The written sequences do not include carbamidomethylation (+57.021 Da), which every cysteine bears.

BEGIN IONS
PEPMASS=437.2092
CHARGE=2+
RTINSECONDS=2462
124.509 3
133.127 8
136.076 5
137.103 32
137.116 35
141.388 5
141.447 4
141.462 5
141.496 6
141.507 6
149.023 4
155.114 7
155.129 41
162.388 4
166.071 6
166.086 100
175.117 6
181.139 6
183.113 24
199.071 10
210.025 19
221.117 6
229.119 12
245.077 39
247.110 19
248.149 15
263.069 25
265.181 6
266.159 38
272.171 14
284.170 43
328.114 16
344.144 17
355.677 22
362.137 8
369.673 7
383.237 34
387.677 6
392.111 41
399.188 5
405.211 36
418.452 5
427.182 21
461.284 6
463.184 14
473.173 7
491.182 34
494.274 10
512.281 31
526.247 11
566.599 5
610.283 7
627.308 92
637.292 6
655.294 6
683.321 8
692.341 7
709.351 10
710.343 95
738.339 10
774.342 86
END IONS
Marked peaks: 155.129 = y(1) | 284.170 = y(2) | 383.237 = y(3) | 512.281 = y(4) | 627.308 = y(5) | 774.342 = y(6) | 387.677 = y(6)++ | 247.110 = b(2) | 362.137 = b(3) | 491.182 = b(4) | 137.116 = y(1)-H2O | 266.159 = y(2)-H2O | 494.274 = y(4)-H2O | 610.283 = y(5)-NH3 | 710.343 = y(6)-CH4SO | 355.677 = y(6)-CH4SO++ | 183.113 = b(2)-CH4SO | 427.182 = b(4)-CH4SO | 473.173 = b(4)-H2O | 526.247 = b(5)-CH4SO | 655.294 = b(6)-CH4SO | 463.184 = a(4) | 405.211 = precursor-CH4SO++ | 344.144 = DEV internal | 392.111 = M[Oxidation]DE internal
Sequence: VM[Oxidation]DEVEK[Label:13C(6)15N(2)] [confident, 99%]
Monoisotopic mass: 872.4041 Da
Precursor mass error: -0.3 ppm
From protein: Putative RNA-binding protein Luc7-like 2 (LUC7L2, Q9Y383)
Species: Homo sapiens
Order not fixed by the main ion series: none

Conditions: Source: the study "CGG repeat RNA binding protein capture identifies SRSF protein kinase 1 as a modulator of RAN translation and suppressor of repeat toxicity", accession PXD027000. Sample origin: Homo sapiens. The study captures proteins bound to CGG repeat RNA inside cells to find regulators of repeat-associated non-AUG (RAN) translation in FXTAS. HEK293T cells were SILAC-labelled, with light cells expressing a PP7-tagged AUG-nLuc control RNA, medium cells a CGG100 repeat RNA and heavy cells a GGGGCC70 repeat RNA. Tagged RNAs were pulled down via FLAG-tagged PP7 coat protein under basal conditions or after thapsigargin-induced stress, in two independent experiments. Digest: trypsin. The spectra come from Orbitrap Fusion, and fragmentation was by HCD.